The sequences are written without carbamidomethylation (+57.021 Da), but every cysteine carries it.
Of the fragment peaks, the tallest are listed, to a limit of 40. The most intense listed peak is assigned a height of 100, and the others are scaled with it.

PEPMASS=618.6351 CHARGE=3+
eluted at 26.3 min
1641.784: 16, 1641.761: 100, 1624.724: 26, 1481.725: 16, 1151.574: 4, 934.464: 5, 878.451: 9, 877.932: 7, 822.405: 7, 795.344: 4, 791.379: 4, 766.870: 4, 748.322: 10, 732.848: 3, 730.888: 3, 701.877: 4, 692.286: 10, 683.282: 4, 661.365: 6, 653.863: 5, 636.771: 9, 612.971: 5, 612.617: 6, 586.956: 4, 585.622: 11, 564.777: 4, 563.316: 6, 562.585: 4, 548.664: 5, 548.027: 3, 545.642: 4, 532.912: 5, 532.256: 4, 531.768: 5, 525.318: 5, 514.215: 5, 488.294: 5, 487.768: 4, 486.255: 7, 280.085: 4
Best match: VICCGICHTDIHQIK - 0.90
Mods: only the fixed ones; Monoisotopic mass: 1852.8746 Da; Error: +4.8 ppm; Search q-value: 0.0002; Measured neutral mass: 1852.883 Da; Order not shown by the fragments: V1-I2, C4-I6, C7-I11, H12-K15
Ion assignments: 525.318 [y4], 612.617 [precursor-H2O 3+], 732.848 [y12-NH3 2+], 1151.574 [y9], 1481.725 [y12], 1624.724 [y13-NH3], 1641.761 [y13]

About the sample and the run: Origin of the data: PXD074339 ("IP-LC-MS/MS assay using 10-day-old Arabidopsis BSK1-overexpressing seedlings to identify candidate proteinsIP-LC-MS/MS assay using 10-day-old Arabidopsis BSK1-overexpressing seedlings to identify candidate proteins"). The sample was taken from Arabidopsis thaliana. Recorded for this sample: material: seedlings; time: 10 days; extract: anti-GFP immunoprecipitation. Digestion of the proteins employed trypsin. Spectra from timsTOF Pro, fragmentation method CID.